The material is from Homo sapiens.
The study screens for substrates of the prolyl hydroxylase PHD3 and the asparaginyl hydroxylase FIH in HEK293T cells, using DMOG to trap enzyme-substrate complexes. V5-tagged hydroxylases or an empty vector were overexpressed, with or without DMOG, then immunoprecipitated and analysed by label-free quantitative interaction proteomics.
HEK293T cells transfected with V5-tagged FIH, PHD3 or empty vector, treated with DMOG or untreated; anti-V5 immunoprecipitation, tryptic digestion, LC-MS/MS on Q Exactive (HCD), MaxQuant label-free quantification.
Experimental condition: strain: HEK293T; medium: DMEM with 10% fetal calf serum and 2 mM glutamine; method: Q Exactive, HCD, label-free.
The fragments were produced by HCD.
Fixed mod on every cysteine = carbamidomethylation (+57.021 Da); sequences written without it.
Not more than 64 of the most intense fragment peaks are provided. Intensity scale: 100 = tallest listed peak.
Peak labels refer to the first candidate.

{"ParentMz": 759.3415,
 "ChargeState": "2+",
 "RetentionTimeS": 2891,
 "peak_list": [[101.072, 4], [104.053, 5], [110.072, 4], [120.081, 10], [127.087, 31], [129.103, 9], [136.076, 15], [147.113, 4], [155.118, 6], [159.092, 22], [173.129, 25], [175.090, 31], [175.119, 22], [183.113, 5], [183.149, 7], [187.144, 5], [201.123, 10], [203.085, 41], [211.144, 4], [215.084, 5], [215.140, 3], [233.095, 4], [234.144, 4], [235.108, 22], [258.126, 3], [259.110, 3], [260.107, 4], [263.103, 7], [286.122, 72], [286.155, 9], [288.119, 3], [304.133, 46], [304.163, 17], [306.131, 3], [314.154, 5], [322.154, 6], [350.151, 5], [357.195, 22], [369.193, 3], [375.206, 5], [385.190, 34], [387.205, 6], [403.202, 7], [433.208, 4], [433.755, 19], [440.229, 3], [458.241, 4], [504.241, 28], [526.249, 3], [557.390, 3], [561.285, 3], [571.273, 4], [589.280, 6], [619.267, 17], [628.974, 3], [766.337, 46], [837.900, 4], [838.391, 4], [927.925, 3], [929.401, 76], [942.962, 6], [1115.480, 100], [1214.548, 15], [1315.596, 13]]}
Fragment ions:
| m/z | ion |
|---|---|
| 175.119 | y1 +R |
| 304.163 | y2 +E |
| 433.208 | y3 +E |
| 504.241 | y4 +A |
| 619.267 | y5 +D |
| 766.337 | y6 +F |
| 929.401 | y7 +Y |
| 1115.480 | y8 +W |
| 1214.548 | y9 +V |
| 1315.596 | y10 +T |
| 203.085 | b2 +AM |
| 304.133 | b3 +T |
| 403.202 | b4 +V |
| 589.280 | b5 +W |
| 286.155 | y2-H2O |
| 286.122 | b3-H2O |
| 385.190 | b4-H2O |
| 571.273 | b5-H2O |
| 175.090 | a2 |
| 375.206 | a4 |
| 561.285 | a5 |
| 173.129 | internal TV-CO |
| 183.113 | internal TV-H2O |
| 201.123 | internal TV |
| 215.084 | internal MT-H2O |
| 233.095 | internal MT |
| 235.108 | internal FD-CO |
| 263.103 | internal FD |
| 322.154 | internal WY-CO |
| 350.151 | internal WY |
| 369.193 | internal TVW-H2O |
| 387.205 | internal TVW |
| 104.053 | M immonium |
| 120.081 | F immonium |
| 136.076 | Y immonium |
| 159.092 | W immonium |
Possible sequences:
1. AMTVWYFDAEER (confident, 99%)
PTMs: none
Mass error: +1.8 ppm
Cleavages seen: 10 of 11
Taxon: Homo sapiens
Residues whose order the peaks leave open: A1-M2